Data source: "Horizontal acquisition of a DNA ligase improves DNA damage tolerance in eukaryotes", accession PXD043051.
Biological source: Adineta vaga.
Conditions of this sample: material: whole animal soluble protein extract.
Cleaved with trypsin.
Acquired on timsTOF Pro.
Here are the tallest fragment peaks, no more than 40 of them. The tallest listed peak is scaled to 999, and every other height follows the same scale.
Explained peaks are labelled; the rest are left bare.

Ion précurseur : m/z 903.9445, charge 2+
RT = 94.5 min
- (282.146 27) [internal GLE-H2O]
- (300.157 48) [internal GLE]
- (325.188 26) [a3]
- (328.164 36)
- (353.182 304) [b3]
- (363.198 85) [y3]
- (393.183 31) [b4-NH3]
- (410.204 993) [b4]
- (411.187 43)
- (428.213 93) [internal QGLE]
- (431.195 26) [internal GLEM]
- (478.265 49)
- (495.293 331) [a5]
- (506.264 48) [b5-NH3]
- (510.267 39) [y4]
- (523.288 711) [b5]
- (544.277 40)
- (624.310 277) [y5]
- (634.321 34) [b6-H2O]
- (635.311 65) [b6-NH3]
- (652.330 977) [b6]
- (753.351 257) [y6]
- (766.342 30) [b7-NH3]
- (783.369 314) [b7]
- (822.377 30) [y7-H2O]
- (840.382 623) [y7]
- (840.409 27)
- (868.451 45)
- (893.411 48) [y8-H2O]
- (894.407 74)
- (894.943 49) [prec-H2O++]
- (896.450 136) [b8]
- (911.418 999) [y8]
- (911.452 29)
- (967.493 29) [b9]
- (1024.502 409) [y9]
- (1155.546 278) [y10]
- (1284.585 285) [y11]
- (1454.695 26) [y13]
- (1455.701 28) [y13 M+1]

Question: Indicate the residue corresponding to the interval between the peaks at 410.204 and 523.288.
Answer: The gap is 113.084, which matches leucine or isoleucine (L/I), residue mass 113.084.

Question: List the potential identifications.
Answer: [Gln->pyro-Glu]-QIQGLEMIASENFTSR
Estimated confidence: very high
Other contenders: none